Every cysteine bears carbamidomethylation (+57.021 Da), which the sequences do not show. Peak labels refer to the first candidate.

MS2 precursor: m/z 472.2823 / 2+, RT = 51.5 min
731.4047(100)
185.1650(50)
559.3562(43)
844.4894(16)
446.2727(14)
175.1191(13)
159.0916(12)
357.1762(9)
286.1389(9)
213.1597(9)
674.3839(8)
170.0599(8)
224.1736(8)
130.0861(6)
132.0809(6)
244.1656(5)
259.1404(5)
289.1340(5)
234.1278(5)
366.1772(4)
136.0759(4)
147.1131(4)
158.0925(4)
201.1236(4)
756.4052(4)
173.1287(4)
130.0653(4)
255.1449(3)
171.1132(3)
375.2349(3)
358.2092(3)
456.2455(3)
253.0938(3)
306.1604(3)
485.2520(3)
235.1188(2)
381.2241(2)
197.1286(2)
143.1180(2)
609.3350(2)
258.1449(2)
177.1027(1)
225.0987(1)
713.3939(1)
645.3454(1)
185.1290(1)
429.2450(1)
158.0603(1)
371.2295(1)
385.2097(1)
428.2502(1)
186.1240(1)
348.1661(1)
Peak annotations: {"175.1191": "y1", "375.2349": "y3", "446.2727": "y4", "559.3562": "y5", "674.3839": "y6", "731.4047": "y7", "844.4894": "y8", "213.1597": "b2", "385.2097": "b4", "158.0925": "y1-NH3", "259.1404": "y2-NH3", "358.2092": "y3-NH3", "429.2450": "y4-NH3", "713.3939": "y7-H2O", "185.1650": "a2", "143.1180": "int IG-CO", "171.1132": "int IG", "173.1287": "int VT-CO", "185.1290": "int IA", "201.1236": "int VT", "286.1389": "int IGD", "357.1762": "int GDIA"}
Rank 1: VIGDIAVTR, probability 0.99
Mods: none; Formula: C41H74N12O13; Calculated mass: 942.5498 Da; Precursor error: +0.2 ppm; Explained intensity: 74%; Bond coverage: 7 of 8; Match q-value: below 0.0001; Order not fixed by the main ion series: V7-T8

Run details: The origin of the sample is Cajanus cajan. Protease used: trypsin. Instrument for these spectra: Q Exactive HF.